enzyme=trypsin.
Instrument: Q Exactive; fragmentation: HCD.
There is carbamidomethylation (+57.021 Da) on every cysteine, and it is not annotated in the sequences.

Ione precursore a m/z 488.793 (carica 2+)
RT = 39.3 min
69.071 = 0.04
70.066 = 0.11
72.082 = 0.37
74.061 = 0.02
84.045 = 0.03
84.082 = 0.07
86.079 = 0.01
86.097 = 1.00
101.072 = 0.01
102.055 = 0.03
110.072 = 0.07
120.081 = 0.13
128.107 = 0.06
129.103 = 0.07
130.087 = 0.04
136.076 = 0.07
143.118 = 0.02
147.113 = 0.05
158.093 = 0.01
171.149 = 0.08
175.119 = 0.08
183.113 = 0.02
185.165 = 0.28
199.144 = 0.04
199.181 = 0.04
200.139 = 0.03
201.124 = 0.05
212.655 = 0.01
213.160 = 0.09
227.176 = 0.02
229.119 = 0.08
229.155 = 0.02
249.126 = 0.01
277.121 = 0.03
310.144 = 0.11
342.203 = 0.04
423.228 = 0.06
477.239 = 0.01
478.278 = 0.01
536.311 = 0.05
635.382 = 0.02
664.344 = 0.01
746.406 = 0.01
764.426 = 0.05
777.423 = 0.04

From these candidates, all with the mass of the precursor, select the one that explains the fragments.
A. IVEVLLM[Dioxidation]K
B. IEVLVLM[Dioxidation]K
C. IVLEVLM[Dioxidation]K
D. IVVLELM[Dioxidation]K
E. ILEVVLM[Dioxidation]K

Result: A, IVEVLLM[Dioxidation]K. Matches (b and y ions) = 8 for A, 5 for B, 5 for C, 5 for D and 4 for E.

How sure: highly likely
Fragment ions: 86.10 is immonium L/I, 72.08 is immonium V, 185.17 is a2, 310.14 is y2, 213.16 is b2, 229.12 is internal-VE, 84.08 is immonium K-NH3, 129.10 is y1-H2O, 423.23 is y3, 147.11 is y1, 201.12 is internal-VE-CO, 764.43 is y6, 536.31 is y4, 342.20 is b3, 199.18 is internal-LL-CO, 130.09 is y1-NH3, 102.06 is immonium E, 84.05 is immonium E-H2O, 277.12 is internal-LM[Dioxidation], 635.38 is y5, 227.18 is internal-LL, 746.41 is y6-H2O, 249.13 is internal-LM[Dioxidation]-CO